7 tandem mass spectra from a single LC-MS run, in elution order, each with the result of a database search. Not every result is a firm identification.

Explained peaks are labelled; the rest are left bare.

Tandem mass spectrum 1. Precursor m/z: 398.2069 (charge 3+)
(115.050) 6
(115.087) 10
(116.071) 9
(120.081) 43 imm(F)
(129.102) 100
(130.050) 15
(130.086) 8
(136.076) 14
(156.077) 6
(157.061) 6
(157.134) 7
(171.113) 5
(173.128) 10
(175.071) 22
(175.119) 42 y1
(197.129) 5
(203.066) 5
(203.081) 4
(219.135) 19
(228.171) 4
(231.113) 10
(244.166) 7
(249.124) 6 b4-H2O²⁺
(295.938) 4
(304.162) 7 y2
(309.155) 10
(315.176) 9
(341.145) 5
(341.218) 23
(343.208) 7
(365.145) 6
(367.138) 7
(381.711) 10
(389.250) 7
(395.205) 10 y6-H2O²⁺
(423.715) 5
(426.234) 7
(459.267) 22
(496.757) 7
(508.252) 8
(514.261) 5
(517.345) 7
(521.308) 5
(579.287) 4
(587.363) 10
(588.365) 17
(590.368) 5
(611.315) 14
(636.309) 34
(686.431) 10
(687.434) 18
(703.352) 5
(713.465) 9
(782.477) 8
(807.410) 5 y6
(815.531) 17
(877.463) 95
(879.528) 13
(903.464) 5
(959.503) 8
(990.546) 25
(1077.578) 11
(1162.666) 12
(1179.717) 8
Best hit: KEQEARFER
Chance of being right: 55%
Observed mass: 1191.599 Da

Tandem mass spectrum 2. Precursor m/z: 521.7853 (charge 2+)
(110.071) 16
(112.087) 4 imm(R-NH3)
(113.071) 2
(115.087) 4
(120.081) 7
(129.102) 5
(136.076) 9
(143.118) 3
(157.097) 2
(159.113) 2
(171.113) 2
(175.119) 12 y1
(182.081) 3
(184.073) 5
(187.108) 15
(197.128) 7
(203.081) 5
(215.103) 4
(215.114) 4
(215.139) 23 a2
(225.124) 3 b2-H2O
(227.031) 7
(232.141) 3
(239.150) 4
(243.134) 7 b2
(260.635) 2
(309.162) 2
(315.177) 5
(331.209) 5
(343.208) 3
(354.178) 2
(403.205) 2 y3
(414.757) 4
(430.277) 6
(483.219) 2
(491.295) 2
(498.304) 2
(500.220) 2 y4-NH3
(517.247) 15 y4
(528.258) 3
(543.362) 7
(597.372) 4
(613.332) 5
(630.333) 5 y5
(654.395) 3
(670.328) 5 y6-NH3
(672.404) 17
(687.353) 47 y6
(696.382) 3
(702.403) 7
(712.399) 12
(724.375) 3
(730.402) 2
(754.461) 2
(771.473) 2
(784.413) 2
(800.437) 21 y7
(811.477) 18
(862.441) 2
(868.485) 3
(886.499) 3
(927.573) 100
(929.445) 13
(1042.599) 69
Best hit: ELLGINNNR
Chance of being right: 99%
Mods: none
Explained intensity: 26%
Bond coverage: 6 of 8
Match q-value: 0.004
Observed mass: 1041.556 Da
Order not fixed by the main ion series: E1-L2
Probably mixed in: DVRELVVGR, 2+, precursor 521.80. Ions: b2 215.103, y2 232.141, y3 331.209, y4 430.277, y5 543.362, b5 613.332, y6 672.404, b6 712.399, b8 868.485, y8 927.573

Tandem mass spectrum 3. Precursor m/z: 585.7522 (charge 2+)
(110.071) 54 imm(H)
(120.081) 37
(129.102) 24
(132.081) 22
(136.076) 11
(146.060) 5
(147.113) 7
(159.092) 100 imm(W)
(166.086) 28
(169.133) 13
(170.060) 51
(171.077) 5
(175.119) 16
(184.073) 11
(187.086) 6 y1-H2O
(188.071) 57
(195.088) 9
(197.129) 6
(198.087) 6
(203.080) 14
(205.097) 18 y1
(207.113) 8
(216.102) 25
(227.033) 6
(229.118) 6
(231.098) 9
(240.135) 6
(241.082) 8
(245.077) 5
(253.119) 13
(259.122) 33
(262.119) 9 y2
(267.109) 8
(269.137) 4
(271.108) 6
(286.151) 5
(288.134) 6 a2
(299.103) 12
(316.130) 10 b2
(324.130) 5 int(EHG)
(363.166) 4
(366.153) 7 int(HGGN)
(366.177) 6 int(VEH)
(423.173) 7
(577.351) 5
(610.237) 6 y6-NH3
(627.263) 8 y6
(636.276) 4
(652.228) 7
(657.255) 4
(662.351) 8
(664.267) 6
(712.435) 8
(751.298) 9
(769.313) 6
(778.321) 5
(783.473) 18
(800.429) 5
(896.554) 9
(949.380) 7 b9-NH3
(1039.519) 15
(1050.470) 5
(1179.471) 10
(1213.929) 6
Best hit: WEVEHGGNGW
Chance of being right: 90%
Mods: none
Explained intensity: 28%
Bond coverage: 4 of 9
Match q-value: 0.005
Observed mass: 1169.490 Da
Order not fixed by the main ion series: W1-E2, V3-E4, H5-N8

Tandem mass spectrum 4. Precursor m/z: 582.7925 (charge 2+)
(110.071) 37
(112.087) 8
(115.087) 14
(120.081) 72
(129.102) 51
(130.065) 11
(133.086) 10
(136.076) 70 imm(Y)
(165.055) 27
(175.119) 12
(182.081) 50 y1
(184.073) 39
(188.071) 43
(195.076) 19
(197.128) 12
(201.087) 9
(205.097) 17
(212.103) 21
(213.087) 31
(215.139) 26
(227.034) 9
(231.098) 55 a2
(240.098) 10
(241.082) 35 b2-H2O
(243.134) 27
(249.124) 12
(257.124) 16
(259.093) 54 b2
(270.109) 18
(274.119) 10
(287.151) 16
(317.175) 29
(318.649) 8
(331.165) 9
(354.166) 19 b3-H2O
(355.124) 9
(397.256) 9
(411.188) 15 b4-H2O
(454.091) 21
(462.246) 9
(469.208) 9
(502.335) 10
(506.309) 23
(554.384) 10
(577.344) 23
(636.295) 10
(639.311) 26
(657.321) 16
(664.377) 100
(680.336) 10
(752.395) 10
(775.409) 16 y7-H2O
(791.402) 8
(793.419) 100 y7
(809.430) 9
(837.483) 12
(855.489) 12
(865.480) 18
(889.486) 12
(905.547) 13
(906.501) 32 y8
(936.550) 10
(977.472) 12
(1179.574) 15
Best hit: EELGLIEQAY
Chance of being right: 45%
Observed mass: 1163.570 Da

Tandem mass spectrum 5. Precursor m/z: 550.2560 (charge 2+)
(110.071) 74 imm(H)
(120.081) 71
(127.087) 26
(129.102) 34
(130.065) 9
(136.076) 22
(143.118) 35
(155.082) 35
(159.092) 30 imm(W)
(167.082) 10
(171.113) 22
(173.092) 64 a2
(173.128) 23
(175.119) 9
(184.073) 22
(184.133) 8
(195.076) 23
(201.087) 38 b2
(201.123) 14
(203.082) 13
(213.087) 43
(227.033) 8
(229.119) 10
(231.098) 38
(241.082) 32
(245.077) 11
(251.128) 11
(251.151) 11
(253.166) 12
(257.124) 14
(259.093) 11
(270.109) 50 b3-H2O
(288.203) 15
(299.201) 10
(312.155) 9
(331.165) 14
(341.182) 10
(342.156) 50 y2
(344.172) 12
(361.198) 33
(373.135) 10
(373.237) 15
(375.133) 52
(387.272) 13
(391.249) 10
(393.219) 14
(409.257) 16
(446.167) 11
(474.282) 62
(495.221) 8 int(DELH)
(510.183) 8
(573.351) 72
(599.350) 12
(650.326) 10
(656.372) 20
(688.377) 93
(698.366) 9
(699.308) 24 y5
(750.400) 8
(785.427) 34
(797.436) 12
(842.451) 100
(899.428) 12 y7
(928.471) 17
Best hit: AESLDELHW
Chance of being right: 40%
Observed mass: 1098.497 Da
Probably mixed in: EEGPDVLRW, 2+, precursor 550.77. Ions: b2 259.093, y2 361.198, y3 474.282, y4 573.351, y5 688.377, y6 785.427, y7 842.451

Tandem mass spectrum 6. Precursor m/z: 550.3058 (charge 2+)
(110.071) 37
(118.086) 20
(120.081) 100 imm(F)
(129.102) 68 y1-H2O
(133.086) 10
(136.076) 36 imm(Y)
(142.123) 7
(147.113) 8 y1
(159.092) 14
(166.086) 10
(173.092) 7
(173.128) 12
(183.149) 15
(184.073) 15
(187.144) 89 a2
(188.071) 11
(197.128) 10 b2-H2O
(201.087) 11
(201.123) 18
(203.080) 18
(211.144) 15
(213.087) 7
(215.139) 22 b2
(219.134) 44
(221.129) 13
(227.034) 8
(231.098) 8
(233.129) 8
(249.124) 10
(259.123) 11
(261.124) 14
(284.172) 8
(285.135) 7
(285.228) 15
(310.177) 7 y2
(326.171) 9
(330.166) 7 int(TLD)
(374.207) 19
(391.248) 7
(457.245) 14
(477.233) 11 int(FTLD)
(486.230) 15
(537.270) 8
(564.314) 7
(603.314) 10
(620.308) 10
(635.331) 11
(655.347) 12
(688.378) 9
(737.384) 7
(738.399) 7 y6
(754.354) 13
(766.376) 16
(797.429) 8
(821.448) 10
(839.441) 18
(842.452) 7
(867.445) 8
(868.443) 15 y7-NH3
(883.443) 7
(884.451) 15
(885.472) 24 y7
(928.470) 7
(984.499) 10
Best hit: TIFTLDVYK
Chance of being right: 70%
Observed mass: 1098.597 Da

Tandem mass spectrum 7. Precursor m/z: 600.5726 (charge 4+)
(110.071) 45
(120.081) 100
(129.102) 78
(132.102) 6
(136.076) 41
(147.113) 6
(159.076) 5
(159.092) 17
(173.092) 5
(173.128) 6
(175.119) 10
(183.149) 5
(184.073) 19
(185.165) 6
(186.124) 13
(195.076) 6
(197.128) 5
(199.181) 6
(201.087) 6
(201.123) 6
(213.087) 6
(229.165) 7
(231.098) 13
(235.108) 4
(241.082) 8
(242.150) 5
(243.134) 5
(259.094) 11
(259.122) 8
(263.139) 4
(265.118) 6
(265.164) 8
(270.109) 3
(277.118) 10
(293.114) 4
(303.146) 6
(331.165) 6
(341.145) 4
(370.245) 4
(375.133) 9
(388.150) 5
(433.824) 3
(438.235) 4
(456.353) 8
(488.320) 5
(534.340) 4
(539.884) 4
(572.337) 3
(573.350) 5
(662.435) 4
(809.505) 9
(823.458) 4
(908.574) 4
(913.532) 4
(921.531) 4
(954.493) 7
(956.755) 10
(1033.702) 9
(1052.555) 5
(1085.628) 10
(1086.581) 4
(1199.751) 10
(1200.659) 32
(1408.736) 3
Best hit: not identified
Observed mass: 2398.261 Da

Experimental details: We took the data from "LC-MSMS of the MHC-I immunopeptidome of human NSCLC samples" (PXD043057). The sample under study is from Homo sapiens. Conditions of this sample: material: lung tumor tissue; clinical group: non-small cell lung carcinoma; extract: MHC class I immunoprecipitation (W6/32), eluted peptides. No protease was used to prepare these peptides. Which instrument? orbitrap.